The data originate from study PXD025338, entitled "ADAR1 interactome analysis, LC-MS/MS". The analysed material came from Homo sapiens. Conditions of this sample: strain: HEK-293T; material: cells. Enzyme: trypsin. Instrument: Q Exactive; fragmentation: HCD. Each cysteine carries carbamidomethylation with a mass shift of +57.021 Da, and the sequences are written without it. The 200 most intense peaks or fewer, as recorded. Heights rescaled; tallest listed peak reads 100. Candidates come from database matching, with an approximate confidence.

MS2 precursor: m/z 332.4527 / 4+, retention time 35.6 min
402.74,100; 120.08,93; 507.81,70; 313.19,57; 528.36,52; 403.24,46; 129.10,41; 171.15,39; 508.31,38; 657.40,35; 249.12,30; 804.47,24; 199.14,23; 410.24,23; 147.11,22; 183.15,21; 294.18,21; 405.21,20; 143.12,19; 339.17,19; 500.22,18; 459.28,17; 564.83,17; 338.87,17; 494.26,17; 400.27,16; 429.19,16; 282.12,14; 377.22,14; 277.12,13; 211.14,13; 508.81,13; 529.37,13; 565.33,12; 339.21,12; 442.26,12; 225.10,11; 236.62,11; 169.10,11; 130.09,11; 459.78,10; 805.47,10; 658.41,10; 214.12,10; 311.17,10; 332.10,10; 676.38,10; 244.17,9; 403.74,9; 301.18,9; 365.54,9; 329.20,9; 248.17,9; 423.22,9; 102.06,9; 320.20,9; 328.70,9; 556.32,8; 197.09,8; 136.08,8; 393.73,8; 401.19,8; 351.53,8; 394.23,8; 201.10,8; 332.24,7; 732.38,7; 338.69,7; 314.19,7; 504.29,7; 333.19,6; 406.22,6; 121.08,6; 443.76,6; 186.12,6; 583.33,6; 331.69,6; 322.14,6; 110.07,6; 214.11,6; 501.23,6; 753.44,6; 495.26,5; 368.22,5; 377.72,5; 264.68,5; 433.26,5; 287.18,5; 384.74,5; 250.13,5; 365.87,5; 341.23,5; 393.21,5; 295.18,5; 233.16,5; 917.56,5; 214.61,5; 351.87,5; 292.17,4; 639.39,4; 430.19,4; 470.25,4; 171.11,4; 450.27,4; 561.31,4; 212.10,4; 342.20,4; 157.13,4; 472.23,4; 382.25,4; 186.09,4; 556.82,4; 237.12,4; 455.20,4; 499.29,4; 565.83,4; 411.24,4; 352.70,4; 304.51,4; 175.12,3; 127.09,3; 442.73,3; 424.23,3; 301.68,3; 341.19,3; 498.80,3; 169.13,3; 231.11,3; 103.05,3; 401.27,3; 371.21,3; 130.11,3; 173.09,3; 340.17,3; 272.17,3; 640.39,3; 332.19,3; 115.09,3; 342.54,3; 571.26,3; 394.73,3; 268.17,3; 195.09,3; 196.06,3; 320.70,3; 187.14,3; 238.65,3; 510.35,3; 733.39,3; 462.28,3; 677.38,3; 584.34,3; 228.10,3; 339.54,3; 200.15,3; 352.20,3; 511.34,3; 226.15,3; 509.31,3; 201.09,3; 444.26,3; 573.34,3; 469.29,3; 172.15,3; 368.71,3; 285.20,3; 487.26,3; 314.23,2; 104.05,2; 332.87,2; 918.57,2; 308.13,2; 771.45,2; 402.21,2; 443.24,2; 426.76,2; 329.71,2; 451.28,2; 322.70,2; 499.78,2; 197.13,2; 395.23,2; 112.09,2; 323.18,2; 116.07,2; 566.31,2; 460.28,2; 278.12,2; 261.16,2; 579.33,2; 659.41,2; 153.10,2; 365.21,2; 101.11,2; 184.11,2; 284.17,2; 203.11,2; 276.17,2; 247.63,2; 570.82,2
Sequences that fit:
1) VVNPLFEKRPK	0.99
Modified residues: none; Chemical formula: C62H103N17O15; Calculated mass: 1325.7820 Da; Matched intensity: 64%
Interpreted peaks: 147.11 y1, 244.17 y2, 400.27 y3, 528.36 y4, 264.68 y4^2+, 657.40 y5, 329.20 y5^2+, 804.47 y6, 402.74 y6^2+, 917.56 y7, 459.28 y7^2+, 507.81 y8^2+, 338.87 y8^3+, 564.83 y9^2+, 199.14 b2, 313.19 b3, 410.24 b4, 394.23 b10^3+, 129.10 y1-H2O, 130.09 y1-NH3, 226.15 y2-H2O, 510.35 y4-H2O, 639.39 y5-H2O, 320.20 y5-H2O^2+, 393.73 y6-H2O^2+, 450.27 y7-H2O^2+, 498.80 y8-H2O^2+, 499.29 y8-NH3^2+, 556.32 y9-NH3^2+, 393.21 b4-NH3, 171.15 a2, 183.15 PL-CO internal, 184.11 NP-CO internal, 186.12 VN-CO internal, 211.14 PL internal, 212.10 NP internal, 214.12 VN internal, 233.16 LF-CO internal, 249.12 FE-CO internal, 261.16 LF internal, 277.12 FE internal, 285.20 KR internal, 405.21 FEK internal, 487.26 PLFE internal, 561.31 FEKR internal, 771.45 PLFEKR internal, 101.11 Imm-K, 102.06 Imm-E, 112.09 Imm-R-NH3, 120.08 Imm-F, 121.08 Imm-F isotope, 130.11 y1-H2O isotope, 172.15 a2 isotope, 200.15 b2 isotope, 250.13 FE-CO internal isotope, 278.12 FE internal isotope, 314.19 b3 isotope, 320.70 y5-H2O^2+ isotope, 329.71 y5^2+ isotope, 339.21 y8^3+ isotope, 339.54 y8^3+ 2nd isotope, 401.27 y3 isotope, 403.24 y6^2+ isotope, 403.74 y6^2+ 2nd isotope, 406.22 FEK internal isotope, 411.24 b4 isotope, 459.78 y7^2+ isotope, 460.28 y7^2+ 2nd isotope, 508.31 y8^2+ isotope, 508.81 y8^2+ 2nd isotope, 509.31 y8^2+ 3rd isotope, 529.37 y4 isotope, 556.82 y9-NH3^2+ isotope, 565.33 y9^2+ isotope, 565.83 y9^2+ 2nd isotope, 640.39 y5-H2O isotope, 658.41 y5 isotope, 659.41 y5 2nd isotope, 805.47 y6 isotope, 918.57 y7 isotope
Apparently also in the isolation window: ALRYPMAVGLNKGHK, charge 5, m/z 331.79; its peaks: 284.17 y2, 341.19 y3, 341.23 b3, 469.29 y4, 504.29 b4, 583.33 y5, 732.38 b6, 753.44 y7